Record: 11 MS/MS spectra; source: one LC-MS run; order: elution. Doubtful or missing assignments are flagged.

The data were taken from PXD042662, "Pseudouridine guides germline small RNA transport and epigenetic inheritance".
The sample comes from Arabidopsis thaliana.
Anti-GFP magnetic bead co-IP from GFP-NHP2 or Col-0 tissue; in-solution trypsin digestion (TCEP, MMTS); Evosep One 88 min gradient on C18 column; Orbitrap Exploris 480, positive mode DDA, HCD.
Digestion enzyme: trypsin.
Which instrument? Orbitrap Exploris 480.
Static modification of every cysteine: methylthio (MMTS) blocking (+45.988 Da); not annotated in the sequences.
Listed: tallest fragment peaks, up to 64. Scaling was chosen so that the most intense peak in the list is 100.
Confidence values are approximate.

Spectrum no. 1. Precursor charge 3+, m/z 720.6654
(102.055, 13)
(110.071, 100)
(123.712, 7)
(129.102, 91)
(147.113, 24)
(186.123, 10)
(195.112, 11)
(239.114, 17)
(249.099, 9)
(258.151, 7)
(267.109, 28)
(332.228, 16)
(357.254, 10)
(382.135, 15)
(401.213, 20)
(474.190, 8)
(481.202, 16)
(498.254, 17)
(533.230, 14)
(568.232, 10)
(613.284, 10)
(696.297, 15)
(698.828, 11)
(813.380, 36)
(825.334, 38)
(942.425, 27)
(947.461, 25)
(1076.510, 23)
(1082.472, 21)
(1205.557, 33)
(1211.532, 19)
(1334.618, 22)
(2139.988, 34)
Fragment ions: {"102.055": "immonium E", "110.071": "immonium H", "129.102": "y(1)-H2O", "147.113": "y(1)", "186.123": "int GK", "239.114": "a(2)", "249.099": "b(2)-H2O", "267.109": "b(2)", "332.228": "y(3)", "382.135": "b(3)", "481.202": "b(4)", "533.230": "b(9)-NH3^2+", "568.232": "b(5)", "696.297": "b(6)", "825.334": "b(7)", "947.461": "y(8)", "1076.510": "y(9)", "1082.472": "b(9)", "1205.557": "y(10)", "1211.532": "b(10)"}
Candidate peptides:
1) HEDVSQEKEELEEEDGKK picked at isotope +2, 99%
Modifications: none
Backbone bonds with an ion: 11 of 17
Order taken from the database: H1-E2, L11-D15, G16-K17

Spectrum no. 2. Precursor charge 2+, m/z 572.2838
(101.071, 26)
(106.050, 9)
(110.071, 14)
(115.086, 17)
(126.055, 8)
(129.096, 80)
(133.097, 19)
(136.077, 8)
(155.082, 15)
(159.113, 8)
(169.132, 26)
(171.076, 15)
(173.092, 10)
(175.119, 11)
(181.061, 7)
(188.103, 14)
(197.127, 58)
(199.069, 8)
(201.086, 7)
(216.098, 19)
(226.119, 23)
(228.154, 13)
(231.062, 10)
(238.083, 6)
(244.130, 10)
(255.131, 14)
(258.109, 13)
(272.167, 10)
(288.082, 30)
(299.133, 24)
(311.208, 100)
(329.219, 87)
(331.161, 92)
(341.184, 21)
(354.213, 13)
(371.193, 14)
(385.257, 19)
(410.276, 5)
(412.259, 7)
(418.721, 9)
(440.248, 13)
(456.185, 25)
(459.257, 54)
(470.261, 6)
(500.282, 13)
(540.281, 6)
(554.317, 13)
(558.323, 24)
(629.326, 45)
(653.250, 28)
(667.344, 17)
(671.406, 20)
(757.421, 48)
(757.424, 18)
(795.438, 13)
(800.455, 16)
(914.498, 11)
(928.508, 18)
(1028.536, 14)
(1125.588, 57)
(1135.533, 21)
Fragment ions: {"175.119": "y(1)", "231.062": "b(2)", "288.082": "b(3)", "385.257": "y(3)", "500.282": "y(4)", "629.326": "y(5)", "757.421": "y(6)", "1028.536": "y(9)"}
Candidate peptides:
1) DN[Deamidated]GVKEDIPR, 90%
Modifications: deamidation on N2
Error: -3.2 ppm
Backbone bonds with an ion: 8 of 9
Order taken from the database: I8-P9

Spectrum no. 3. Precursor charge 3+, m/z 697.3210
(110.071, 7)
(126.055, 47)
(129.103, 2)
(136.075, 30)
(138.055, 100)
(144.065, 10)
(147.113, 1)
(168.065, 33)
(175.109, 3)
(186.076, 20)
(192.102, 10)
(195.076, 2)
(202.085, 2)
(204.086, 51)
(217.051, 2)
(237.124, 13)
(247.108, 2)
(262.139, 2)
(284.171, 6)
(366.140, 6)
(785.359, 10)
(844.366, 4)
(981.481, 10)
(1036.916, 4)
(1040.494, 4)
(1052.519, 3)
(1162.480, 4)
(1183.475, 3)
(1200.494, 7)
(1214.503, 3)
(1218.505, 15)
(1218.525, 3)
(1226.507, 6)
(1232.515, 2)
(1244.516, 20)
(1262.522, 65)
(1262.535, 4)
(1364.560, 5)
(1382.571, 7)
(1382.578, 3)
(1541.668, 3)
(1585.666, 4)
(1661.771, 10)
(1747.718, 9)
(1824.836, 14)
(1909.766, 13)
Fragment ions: {"110.071": "immonium H", "129.103": "y(1)-H2O", "136.075": "immonium Y", "147.113": "y(1)", "237.124": "a(2)", "247.108": "b(2)-H2O", "284.171": "y(2)", "785.359": "y(7)", "981.481": "y(9)", "1052.519": "y(10)", "1661.771": "y(17)", "1824.836": "y(18)"}
Candidate peptides:
1) YTYGSSSGPHAPVPSAMDHK picked at isotope +1, 90%
Modifications: none
Backbone bonds with an ion: 7 of 19
Order taken from the database: Y1-T2, G4-H10, P12-V13, P14-D18

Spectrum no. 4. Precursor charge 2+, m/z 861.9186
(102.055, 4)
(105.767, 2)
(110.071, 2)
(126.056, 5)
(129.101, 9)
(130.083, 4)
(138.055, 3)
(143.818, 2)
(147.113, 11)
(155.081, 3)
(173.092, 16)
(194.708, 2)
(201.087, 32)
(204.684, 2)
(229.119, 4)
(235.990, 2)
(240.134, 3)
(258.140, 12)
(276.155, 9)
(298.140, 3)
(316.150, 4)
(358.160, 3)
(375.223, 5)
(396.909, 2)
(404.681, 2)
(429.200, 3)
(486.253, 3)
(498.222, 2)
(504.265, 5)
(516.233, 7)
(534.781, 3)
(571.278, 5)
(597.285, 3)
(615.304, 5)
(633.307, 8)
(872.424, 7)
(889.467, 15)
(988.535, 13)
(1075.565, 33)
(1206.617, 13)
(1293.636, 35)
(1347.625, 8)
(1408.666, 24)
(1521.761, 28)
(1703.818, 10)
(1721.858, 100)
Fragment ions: {"102.055": "immonium E", "129.101": "y(1)-H2O", "147.113": "y(1)", "173.092": "a(2)", "201.087": "b(2)", "229.119": "int LD", "258.140": "y(2)-H2O", "276.155": "y(2)", "298.140": "int LDS-H2O", "316.150": "int LDS", "358.160": "int ELD", "375.223": "y(3)", "429.200": "b(4)", "486.253": "y(4)-H2O", "498.222": "b(5)-H2O", "504.265": "y(4)", "516.233": "b(5)", "615.304": "y(5)-H2O", "633.307": "y(5)", "872.424": "y(7)-NH3", "889.467": "y(7)", "988.535": "y(8)", "1075.565": "y(9)", "1206.617": "y(10)", "1293.636": "y(11)", "1347.625": "b(12)", "1408.666": "y(12)", "1521.761": "y(13)"}
Candidate peptides:
1) AELDSMSVQKEEVEK picked at isotope +1, 99%
Modifications: none
Backbone bonds with an ion: 12 of 14
Order taken from the database: A1-E2, Q9-K10

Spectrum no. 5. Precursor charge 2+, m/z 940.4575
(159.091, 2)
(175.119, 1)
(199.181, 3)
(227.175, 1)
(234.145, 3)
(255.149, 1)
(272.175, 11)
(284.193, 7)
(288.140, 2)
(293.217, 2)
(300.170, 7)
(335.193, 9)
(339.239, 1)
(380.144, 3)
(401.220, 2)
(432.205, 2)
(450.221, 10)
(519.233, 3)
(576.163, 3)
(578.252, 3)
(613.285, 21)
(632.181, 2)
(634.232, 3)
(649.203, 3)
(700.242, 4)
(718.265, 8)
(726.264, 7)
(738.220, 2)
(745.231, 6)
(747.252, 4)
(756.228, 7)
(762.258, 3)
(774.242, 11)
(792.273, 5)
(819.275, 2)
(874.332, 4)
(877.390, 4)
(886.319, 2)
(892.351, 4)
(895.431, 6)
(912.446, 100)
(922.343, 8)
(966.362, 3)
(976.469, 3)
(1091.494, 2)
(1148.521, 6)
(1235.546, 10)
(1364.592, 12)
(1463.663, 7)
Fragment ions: {"175.119": "y(1)", "199.181": "a(2)", "227.175": "b(2)", "284.193": "b(3)", "976.469": "y(8)", "1091.494": "y(9)", "1148.521": "y(10)", "1235.546": "y(11)", "1364.592": "y(12)", "1463.663": "y(13)"}
Candidate peptides:
1) ILGMVESGDVNEDESKR picked at isotope +2, 90%
Modifications: none
Backbone bonds with an ion: 9 of 16
Order taken from the database: V10-K16

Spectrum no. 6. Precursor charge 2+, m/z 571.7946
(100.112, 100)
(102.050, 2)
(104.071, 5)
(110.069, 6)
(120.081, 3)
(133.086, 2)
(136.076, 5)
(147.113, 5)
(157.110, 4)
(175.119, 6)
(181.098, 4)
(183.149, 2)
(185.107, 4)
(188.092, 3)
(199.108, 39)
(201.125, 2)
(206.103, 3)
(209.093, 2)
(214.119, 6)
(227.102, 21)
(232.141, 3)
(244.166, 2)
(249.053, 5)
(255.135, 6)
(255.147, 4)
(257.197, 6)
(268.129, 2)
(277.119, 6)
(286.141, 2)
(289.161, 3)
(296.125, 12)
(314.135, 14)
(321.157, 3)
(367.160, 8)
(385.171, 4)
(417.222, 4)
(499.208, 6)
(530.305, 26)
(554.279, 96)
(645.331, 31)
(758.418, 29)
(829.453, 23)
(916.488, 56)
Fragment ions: {"157.110": "y(1)-H2O", "175.119": "y(1)", "199.108": "a(2)", "209.093": "b(2)-H2O", "227.102": "b(2)", "286.141": "a(3)", "289.161": "y(2)", "296.125": "b(3)-H2O", "314.135": "b(3)", "367.160": "b(4)-H2O", "385.171": "b(4)", "417.222": "y(3)", "530.305": "y(4)", "645.331": "y(5)", "758.418": "y(6)", "829.453": "y(7)", "916.488": "y(8)"}
Candidate peptides:
1) [Delta:H(2)C(2)]-EASALDLQNR, 85%
2) none of these, 15%
Modifications: an acetaldehyde adduct on the N-terminus
Error: +1.7 ppm
Backbone bonds with an ion: 8 of 9
Order taken from the database: E1-A2

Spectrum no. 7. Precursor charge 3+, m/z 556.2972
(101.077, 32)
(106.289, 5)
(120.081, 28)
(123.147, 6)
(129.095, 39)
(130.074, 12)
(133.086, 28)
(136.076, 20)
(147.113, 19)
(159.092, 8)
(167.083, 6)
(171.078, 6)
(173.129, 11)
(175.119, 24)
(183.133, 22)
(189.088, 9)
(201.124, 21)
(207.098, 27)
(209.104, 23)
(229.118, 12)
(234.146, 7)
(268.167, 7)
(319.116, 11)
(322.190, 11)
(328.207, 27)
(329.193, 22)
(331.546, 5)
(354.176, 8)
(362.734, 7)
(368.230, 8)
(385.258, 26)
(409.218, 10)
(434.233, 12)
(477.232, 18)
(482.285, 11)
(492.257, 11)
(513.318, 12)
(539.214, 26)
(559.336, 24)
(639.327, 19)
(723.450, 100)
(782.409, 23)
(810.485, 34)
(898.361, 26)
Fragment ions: {"175.119": "y(1)", "209.104": "b(2)", "322.190": "b(3)", "354.176": "b(7)-H2O^2+", "368.230": "y(3)-NH3", "385.258": "y(3)", "409.218": "b(4)", "513.318": "y(4)", "723.450": "y(6)", "810.485": "y(7)"}
Candidate peptides:
1) AHLSSTQMSPIQPLR picked at isotope +1, 99%
Modifications: none
Backbone bonds with an ion: 8 of 14
Order taken from the database: A1-H2, S5-M8, P10-I11, P13-L14

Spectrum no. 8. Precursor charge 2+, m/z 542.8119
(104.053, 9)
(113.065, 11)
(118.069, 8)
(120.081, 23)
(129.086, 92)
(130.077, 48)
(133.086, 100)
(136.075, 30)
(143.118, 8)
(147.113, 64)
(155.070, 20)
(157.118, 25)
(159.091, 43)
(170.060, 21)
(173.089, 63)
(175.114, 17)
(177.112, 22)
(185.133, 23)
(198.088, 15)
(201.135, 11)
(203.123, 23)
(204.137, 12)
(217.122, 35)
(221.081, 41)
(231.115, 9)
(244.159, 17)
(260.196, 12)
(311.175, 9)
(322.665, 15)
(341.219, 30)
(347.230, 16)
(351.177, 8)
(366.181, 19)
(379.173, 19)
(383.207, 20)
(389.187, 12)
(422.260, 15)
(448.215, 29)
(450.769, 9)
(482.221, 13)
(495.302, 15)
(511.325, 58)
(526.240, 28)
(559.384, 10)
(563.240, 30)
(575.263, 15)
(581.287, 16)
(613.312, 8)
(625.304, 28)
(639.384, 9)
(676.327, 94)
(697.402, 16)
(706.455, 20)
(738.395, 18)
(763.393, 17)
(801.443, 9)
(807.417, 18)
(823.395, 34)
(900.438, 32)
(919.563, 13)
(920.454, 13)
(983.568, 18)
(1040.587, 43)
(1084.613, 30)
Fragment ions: {"120.081": "immonium F", "147.113": "y(1)", "260.196": "y(2)", "347.230": "y(3)", "351.177": "a(4)", "379.173": "b(4)", "422.260": "y(7)^2+", "450.769": "y(8)^2+", "526.240": "b(5)", "559.384": "y(5)", "625.304": "b(6)", "706.455": "y(6)", "738.395": "b(7)", "807.417": "b(8)-H2O", "1084.613": "precursor"}
Candidate peptides:
1) [Delta:H(2)C(2)]-TGGHFVISIK, 50%
2) none of these, 50%

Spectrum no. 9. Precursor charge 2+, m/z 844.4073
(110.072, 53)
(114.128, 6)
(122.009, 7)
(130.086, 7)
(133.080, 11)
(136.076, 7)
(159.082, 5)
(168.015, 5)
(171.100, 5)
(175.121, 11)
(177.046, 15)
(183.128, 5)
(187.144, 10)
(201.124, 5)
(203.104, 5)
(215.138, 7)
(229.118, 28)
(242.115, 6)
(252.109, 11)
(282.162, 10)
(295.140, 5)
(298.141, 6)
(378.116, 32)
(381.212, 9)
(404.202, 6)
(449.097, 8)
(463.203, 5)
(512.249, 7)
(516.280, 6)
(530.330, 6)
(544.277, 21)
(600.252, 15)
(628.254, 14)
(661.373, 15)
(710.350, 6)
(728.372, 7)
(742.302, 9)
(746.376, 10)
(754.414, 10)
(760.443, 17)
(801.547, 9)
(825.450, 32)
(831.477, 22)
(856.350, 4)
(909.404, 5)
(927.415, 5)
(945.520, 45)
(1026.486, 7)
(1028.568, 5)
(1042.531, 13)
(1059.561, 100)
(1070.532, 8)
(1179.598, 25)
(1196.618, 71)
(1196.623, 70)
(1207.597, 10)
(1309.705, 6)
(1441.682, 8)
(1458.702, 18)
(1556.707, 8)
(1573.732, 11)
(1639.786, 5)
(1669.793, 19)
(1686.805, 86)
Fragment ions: {"110.072": "immonium H", "175.121": "y(1)", "201.124": "a(2)", "229.118": "b(2)", "252.109": "int HN", "378.116": "b(3)", "530.330": "y(4)", "628.254": "b(5)", "661.373": "y(5)", "742.302": "b(6)", "760.443": "y(6)", "831.477": "y(7)", "856.350": "b(7)", "945.520": "y(8)", "1042.531": "y(9)-NH3", "1059.561": "y(9)", "1179.598": "y(10)-NH3", "1196.623": "y(10)", "1309.705": "y(11)", "1441.682": "y(12)-NH3", "1458.702": "y(12)", "1556.707": "y(13)-NH3", "1573.732": "y(13)", "1686.805": "precursor"}
Candidate peptides:
1) IDCIHNNAVMELLR picked at isotope +1, 99%
Modifications: only the fixed ones
Backbone bonds with an ion: 11 of 13
Order taken from the database: E11-L13

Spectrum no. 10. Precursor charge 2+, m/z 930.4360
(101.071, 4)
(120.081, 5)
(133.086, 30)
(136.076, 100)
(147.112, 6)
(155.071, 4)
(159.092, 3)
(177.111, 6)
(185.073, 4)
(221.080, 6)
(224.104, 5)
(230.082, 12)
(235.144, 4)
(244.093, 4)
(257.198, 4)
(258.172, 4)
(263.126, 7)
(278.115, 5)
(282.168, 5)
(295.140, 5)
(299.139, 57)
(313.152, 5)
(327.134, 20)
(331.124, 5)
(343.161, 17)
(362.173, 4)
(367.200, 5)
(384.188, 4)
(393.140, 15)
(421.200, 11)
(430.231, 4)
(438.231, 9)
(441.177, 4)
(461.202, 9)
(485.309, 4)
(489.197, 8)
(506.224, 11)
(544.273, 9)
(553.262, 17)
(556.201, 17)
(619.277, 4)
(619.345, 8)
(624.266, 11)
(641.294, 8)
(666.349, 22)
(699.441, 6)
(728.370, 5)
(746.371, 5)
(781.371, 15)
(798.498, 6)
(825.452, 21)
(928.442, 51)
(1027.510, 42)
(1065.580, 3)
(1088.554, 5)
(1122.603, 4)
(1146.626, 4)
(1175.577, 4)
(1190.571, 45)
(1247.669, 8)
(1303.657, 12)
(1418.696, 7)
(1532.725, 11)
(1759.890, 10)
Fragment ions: {"101.071": "immonium Q", "120.081": "immonium F", "136.076": "immonium Y", "147.112": "y(1)", "244.093": "int DQ", "278.115": "int YN", "299.139": "a(2)", "327.134": "b(2)", "343.161": "int NDL", "362.173": "int VFD", "393.140": "int YND", "438.231": "y(3)", "441.177": "b(3)", "506.224": "int YNDL", "553.262": "y(4)", "556.201": "b(4)", "666.349": "y(5)", "781.371": "y(6)", "928.442": "y(7)", "1027.510": "y(8)", "1190.571": "y(9)", "1303.657": "y(10)", "1418.696": "y(11)", "1532.725": "y(12)"}
Candidate peptides:
1) YYNDLYVFDLDQYK picked at isotope +1, 99%
Modifications: none
Backbone bonds with an ion: 11 of 13
Order taken from the database: Q12-Y13

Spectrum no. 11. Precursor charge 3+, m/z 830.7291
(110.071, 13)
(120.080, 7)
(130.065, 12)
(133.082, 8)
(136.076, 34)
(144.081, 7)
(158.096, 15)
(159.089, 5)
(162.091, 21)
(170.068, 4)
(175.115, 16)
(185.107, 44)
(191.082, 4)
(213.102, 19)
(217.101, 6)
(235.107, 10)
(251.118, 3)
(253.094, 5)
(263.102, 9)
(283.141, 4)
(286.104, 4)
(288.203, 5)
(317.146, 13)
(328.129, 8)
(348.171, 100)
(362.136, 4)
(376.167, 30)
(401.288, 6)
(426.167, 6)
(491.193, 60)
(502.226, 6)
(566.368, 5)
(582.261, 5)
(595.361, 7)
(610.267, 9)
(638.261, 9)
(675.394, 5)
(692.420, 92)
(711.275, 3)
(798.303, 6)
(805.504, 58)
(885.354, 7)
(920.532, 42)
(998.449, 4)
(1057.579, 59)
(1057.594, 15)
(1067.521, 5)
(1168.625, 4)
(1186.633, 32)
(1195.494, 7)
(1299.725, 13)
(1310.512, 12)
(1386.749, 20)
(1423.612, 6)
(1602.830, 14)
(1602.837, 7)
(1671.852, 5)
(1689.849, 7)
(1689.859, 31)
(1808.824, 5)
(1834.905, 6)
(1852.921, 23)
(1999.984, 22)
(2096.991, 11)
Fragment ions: {"110.071": "immonium H", "120.080": "immonium F", "136.076": "immonium Y", "162.091": "a(1)", "235.107": "int DF-CO", "253.094": "int HD", "263.102": "int DF", "288.203": "y(2)", "348.171": "a(2)", "376.167": "b(2)", "401.288": "y(3)", "426.167": "int DFY", "491.193": "b(3)", "610.267": "a(4)", "638.261": "b(4)", "675.394": "y(6)-NH3", "692.420": "y(6)", "805.504": "y(7)", "920.532": "y(8)", "1057.594": "y(9)", "1168.625": "y(10)-H2O", "1186.633": "y(10)", "1299.725": "y(11)", "1386.749": "y(12)", "1602.830": "y(14)", "1671.852": "y(15)-H2O", "1689.859": "y(15)", "1834.905": "y(16)-H2O", "1852.921": "y(16)", "1999.984": "y(17)", "2096.991": "y(18)-H2O"}
Candidate peptides:
1) [Delta:H(2)C(2)]-YWDFYSSESLEHDLPGHLLR, 85%
2) none of these, 15%
Modifications: an acetaldehyde adduct on the N-terminus
Error: +0.1 ppm
Backbone bonds with an ion: 14 of 19
Order taken from the database: Y1-W2, S7-E8, P15-H17, L19-R20